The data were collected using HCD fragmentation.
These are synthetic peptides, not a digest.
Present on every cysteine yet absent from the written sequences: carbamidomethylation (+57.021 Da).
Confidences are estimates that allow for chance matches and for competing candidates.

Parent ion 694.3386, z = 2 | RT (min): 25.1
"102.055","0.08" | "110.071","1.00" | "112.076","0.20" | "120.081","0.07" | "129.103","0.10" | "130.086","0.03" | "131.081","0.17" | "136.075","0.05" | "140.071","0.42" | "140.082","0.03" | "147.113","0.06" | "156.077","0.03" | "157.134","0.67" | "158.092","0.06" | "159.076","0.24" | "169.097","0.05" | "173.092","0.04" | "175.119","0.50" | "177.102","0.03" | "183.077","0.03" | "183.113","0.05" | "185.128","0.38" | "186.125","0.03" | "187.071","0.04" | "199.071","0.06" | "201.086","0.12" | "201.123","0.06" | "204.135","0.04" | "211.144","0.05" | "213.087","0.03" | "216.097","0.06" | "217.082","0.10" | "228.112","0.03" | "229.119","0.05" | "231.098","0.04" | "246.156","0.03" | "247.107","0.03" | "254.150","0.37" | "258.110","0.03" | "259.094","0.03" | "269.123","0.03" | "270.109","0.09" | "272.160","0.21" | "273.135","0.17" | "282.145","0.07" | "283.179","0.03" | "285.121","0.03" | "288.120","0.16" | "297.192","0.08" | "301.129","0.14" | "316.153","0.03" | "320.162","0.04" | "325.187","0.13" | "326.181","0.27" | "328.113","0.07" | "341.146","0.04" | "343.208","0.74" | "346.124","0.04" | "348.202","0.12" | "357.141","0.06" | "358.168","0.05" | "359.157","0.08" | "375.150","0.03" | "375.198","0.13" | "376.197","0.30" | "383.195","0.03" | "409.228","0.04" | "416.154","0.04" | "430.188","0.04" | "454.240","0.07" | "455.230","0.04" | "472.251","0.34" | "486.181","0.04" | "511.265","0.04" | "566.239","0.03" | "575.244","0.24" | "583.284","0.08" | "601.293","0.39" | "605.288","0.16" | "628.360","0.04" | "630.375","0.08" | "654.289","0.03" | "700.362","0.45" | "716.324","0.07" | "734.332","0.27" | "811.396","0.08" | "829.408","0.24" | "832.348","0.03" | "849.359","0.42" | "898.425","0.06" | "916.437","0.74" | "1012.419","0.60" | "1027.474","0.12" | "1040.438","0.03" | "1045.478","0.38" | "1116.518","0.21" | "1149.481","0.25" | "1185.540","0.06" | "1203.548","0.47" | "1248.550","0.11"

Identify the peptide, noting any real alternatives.
ALSAESEVEEPAR
Chance of being right: 99%

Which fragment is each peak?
{"102.055": "imm E", "131.081": "internal SA-CO", "157.134": "a2+", "158.092": "y1-NH3+", "159.076": "internal SA", "169.097": "internal PA", "173.092": "internal AE-CO", "175.119": "y1+", "183.077": "internal AE-H2O", "183.113": "internal LS-H2O", "185.128": "b2+", "199.071": "internal ES-H2O", "201.086": "internal AE", "201.123": "internal LS", "217.082": "internal ES", "229.119": "internal EV", "231.098": "internal EE-CO", "246.156": "y2+", "254.150": "b3-H2O+", "259.094": "internal EE", "270.109": "internal SAE-H2O", "272.160": "b3+", "288.120": "internal SAE", "316.153": "internal SEV", "325.187": "b4-H2O+", "326.181": "y3-NH3+", "328.113": "internal ESE-H2O", "343.208": "y3+", "346.124": "internal ESE", "375.150": "internal SAES", "454.240": "y4-H2O+", "472.251": "y4+", "583.284": "y5-H2O+", "601.293": "y5+", "700.362": "y6+", "811.396": "y7-H2O+", "829.408": "y7+", "1116.518": "y10+", "1185.540": "y11-H2O+", "1203.548": "y11+"}

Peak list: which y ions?
y1, y2, y3, y4, y5, y6, y7, y10 and y11.